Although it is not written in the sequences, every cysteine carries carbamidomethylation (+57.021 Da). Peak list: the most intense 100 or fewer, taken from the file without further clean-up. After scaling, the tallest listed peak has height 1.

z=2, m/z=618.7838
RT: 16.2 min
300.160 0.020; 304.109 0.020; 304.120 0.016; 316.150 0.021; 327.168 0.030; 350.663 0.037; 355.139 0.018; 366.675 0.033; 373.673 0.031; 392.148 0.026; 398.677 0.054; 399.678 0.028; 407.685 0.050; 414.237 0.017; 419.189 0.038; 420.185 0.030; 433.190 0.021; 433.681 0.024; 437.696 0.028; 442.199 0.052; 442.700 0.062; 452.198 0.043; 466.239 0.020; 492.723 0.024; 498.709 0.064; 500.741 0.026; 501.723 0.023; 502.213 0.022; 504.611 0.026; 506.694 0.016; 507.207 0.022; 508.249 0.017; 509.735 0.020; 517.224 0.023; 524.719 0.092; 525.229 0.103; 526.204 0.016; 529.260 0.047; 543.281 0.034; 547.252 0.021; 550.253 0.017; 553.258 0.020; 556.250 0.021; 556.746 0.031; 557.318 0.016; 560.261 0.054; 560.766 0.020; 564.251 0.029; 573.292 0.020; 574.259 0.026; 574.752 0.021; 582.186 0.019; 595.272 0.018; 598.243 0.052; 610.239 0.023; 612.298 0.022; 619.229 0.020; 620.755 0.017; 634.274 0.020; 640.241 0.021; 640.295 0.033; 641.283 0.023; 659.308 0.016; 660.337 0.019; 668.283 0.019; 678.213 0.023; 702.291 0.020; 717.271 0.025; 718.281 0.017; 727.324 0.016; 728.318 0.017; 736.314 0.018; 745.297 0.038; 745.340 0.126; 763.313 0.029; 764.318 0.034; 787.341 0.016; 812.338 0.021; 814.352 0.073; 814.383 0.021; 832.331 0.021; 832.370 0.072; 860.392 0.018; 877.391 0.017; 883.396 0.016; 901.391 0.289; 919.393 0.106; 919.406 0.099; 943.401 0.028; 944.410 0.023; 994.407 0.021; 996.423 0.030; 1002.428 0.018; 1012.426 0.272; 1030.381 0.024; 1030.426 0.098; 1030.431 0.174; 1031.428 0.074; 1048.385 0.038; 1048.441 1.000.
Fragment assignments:
m/z 414.237: b4
m/z 529.260: b5
m/z 745.340: b7
m/z 832.370: b8
m/z 919.406: b9
m/z 1048.441: b10
m/z 524.719: b10++
m/z 574.259: b11++
m/z 300.160: y3-H2O
m/z 640.295: b6-H2O
m/z 641.283: b6-NH3
m/z 727.324: b7-H2O
m/z 728.318: b7-NH3
m/z 814.352: b8-H2O
m/z 407.685: b8-H2O++
m/z 901.391: b9-H2O
m/z 1030.431: b10-H2O
m/z 316.150: internal SEV
m/z 1031.428: b10-H2O iso1
Proposed sequence: DGLKDESSSEVA (0.99)
Mods: none; Theoretical neutral mass: 1235.5517 Da; Error: +1.1 ppm; Share of listed intensity explained: 47%; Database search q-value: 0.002; From protein: Sec-independent protein translocase protein TatA (tatA, B8GX57); Precursor neutral mass: 1235.553 Da; Termini: one end was not made by the enzyme; Residues whose order the peaks leave open: D1-K4, E6-S7

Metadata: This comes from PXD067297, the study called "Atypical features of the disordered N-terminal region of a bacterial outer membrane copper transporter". The specimen is from Caulobacter vibrioides NA1000. The sample: strain: NA1000; medium: PYE. Digestion protease: trypsin. Tandem mass spectra were obtained on timsTOF Pro.